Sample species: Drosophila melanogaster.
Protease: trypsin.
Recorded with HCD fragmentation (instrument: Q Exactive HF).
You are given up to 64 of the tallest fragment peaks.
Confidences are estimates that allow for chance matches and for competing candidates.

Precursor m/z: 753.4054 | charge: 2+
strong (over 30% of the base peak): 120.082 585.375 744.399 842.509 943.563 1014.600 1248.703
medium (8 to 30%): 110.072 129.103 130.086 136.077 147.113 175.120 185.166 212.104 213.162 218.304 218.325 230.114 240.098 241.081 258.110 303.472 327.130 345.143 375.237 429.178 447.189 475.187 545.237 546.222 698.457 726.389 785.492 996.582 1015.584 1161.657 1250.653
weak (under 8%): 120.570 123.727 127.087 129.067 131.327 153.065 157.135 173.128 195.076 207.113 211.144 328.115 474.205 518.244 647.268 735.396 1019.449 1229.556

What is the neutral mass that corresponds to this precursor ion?
(m/z − 1.00728) × 2 = 1504.796 Da.

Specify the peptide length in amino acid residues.
A total of 14 residues.

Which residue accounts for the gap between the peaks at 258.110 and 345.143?
Between the peaks lies a gap of 87.033, matching serine (S), for which the residue mass is 87.032.

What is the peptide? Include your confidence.
1) QESFATGSLPITVR (very strong)

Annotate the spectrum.
175.120 [y_1], 375.237 [y_3], 585.375 [y_5], 698.457 [y_6], 785.492 [y_7], 842.509 [y_8], 943.563 [y_9], 1014.600 [y_10], 1248.703 [y_12], 258.110 [b_2], 345.143 [b_3], 996.582 [y_10-18], 240.098 [b_2-18], 241.081 [b_2-17], 327.130 [b_3-18], 328.115 [b_3-17], 474.205 [b_4-18], 475.187 [b_4-17], 545.237 [b_5-18], 546.222 [b_5-17], 647.268 [b_6-17], 230.114 [a_2], 744.399 [precursor-18(2+)], 211.144 [internal LP], 120.082 [Imm-F]

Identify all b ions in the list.
b2 and b3.

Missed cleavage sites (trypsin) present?
Zero missed sites.